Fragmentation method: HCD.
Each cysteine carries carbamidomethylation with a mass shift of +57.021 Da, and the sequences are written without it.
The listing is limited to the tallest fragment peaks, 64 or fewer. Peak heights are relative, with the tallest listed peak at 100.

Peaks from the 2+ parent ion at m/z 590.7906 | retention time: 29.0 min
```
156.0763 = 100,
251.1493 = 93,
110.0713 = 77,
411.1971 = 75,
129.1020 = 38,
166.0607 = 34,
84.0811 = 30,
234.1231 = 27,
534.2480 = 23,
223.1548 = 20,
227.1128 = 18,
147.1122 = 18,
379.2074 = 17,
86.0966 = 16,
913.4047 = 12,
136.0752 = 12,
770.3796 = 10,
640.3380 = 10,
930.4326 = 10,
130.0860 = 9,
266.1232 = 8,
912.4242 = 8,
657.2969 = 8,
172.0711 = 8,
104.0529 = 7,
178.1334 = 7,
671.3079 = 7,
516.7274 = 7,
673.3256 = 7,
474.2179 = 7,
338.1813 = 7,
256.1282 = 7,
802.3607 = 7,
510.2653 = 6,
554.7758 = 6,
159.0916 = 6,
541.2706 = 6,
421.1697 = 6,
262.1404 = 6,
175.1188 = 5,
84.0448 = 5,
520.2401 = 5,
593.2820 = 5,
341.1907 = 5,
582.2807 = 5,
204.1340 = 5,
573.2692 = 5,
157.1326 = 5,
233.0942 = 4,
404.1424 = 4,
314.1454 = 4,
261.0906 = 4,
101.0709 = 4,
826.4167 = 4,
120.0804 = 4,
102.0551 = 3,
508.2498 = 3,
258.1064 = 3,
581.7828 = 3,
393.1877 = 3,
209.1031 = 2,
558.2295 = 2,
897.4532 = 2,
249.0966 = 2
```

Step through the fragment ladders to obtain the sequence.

The precursor m/z of 590.7906 at charge 2+ translates to a neutral mass of 1179.567 Da.

Take water plus a proton (19.018) as the start and read the y series from the C-terminus:
y1 156.0763: +137.0585 = H
y2 227.1128: +71.0365 = A
y3 314.1454: +87.0326 = S
y4 411.1971: +97.0517 = P
y5 510.2653: +99.0682 = V
y6 673.3256: +163.0603 = Y
y8 930.4326: +257.1070 = a gap that could be A + W, or E + Q
Interval from the last y ion to the full peptide (MH+): 250.14 = a gap that could be H + L/I

Reading the b ions from the N-terminus, with a proton (1.007) as the start:
b2 251.1493: +250.1420 = a gap that could be H + L/I
b3 379.2074: +128.0581 = Q
b4 508.2498: +129.0424 = E
b5 671.3079: +163.0581 = Y
b6 770.3796: +99.0717 = V

Combined: (250.1420 Da)QEYVPSAH. These steps give only the mass of each gap.

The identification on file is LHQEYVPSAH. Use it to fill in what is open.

- LH: calculated 250.143, observed 250.1420
Its calculated mass is 1179.567 Da, and the precursor gives 1179.567.

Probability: 0.99
Annotated peaks:
- 84.0448: imm E-H2O
- 86.0966: imm L/I
- 101.0709: imm Q
- 102.0551: imm E
- 110.0713: imm H
- 136.0752: imm Y
- 156.0763: y1
- 209.1031: y2-H2O
- 223.1548: a2
- 227.1128: y2
- 251.1493: b2
- 256.1282: internal PSA
- 258.1064: internal QE
- 266.1232: internal HQ
- 314.1454: y3
- 379.2074: b3
- 393.1877: y4-H2O
- 411.1971: y4
- 421.1697: internal QEY
- 508.2498: b4
- 510.2653: y5
- 520.2401: internal QEYV
- 534.2480: y9²⁺
- 558.2295: internal HQEY
- 581.7828: parent-H2O²⁺
- 582.2807: parent-NH3²⁺
- 671.3079: b5
- 673.3256: y6
- 770.3796: b6
- 912.4242: y8-H2O
- 913.4047: y8-NH3
- 930.4326: y8